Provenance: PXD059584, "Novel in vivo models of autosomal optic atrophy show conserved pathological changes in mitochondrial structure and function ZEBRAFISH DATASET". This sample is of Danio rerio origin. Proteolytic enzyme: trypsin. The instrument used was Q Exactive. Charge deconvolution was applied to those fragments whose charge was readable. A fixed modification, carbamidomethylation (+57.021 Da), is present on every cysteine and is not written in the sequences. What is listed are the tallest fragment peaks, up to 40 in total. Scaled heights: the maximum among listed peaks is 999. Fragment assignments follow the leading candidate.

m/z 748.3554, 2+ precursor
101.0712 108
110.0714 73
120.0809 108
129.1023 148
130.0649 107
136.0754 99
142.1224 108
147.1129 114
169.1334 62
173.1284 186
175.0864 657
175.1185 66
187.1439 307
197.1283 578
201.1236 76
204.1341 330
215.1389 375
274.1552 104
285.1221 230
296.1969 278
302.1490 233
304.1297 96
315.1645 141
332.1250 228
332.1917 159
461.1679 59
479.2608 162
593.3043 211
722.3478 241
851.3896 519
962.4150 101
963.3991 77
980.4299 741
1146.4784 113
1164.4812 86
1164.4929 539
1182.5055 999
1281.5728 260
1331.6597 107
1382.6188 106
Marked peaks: 101.0712: immonium Q; 120.0809: immonium F; 129.1023: y1-H2O; 147.1129: y1; 173.1284: int(TV-CO); 187.1439: a2; 197.1283: b2-H2O; 201.1236: int(TV); 204.1341: y2; 215.1389: b2; 274.1552: int(VW[Oxidation]-CO); 296.1969: b3-H2O; 302.1490: int(VW[Oxidation]); 304.1297: int(W[Oxidation]E-CO); 315.1645: y3-NH3; 332.1250: int(W[Oxidation]E); 332.1917: y3; 461.1679: int(W[Oxidation]EE); 479.2608: y4; 593.3043: y5; 722.3478: y6; 851.3896: y7; 962.4150: y8-H2O; 963.3991: y8-NH3; 980.4299: y8; 1164.4929: y9-H2O; 1182.5055: y9; 1281.5728: y10; 1382.6188: y11
Peptide call: ITVW[Oxidation]EEENFQGK
Confidence: 90%
Lower-ranked matches: nothing close
Modifications: oxidation on W4
Molecular formula: C67H98N16O23
Calculated mass: 1494.6991 Da
Mass error: -1.9 ppm
Matched intensity: 82%
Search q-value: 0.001
Protein: Beta-crystallin A2 (cryba2a, Q6IQU2)
Residues: 15-26